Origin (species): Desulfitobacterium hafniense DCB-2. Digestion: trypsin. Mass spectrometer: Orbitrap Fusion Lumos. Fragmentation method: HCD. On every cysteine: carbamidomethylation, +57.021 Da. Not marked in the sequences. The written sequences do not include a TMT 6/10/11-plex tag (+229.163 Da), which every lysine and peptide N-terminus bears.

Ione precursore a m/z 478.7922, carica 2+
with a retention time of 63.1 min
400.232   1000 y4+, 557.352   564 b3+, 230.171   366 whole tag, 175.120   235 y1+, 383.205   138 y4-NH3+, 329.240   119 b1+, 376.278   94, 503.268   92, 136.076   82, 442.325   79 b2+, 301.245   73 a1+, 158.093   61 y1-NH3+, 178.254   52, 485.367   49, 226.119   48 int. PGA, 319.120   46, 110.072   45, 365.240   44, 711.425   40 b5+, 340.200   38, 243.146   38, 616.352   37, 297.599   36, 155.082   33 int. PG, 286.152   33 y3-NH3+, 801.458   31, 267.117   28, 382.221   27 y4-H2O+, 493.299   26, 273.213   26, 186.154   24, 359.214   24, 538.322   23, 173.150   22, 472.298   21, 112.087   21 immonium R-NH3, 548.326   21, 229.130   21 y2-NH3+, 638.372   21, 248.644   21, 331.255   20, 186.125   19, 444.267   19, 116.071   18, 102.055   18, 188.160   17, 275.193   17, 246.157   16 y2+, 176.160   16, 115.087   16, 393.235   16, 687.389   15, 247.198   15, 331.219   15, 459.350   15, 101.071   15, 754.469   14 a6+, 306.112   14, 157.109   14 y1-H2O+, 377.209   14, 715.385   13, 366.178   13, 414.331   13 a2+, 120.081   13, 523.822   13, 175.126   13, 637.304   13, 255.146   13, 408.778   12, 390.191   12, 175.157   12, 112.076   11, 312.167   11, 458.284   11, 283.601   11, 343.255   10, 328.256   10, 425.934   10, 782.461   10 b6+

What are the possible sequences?
VLDPGAR (confidence 90%)

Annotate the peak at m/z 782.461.
m/z 782.461 is labelled b6+, which refers to the first 6 residues (VLDPGA), charge 1+.

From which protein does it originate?
CO dehydrogenase/acetyl-CoA synthase delta subunit, TIM barrel (Dhaf_2796, B8FXA1), residues 227 to 233.